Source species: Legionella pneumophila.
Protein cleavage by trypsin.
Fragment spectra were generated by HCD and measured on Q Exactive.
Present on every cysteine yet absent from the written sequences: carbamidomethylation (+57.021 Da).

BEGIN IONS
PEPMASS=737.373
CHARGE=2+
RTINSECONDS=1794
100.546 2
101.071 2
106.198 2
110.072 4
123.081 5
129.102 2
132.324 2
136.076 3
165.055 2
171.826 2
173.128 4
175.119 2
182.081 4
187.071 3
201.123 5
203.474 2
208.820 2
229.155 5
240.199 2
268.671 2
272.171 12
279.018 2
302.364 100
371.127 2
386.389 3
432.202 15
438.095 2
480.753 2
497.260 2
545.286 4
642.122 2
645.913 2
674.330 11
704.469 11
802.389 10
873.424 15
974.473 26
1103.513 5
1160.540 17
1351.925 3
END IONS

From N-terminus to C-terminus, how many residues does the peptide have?
The peptide is 13 residues long.

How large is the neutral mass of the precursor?
The m/z less the proton mass (1.00728), all multiplied by 2, is 1472.731 Da.

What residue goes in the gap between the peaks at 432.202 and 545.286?
It works out to 113.084, which fits leucine or isoleucine (L/I) (residue mass 113.084).

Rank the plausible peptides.
1) LSLGETAQEICPR | almost certain, 99%

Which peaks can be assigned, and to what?
175.12 y1, 272.17 y2, 432.20 y3, 545.29 y4, 674.33 y5, 802.39 y6, 873.42 y7, 974.47 y8, 1103.51 y9, 1160.54 y10, 201.12 b2, 173.13 a2, 187.07 int(GE), 101.07 immonium Q

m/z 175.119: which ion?
For m/z 175.119, the assignment is y1: the last residue (R), charge 1+.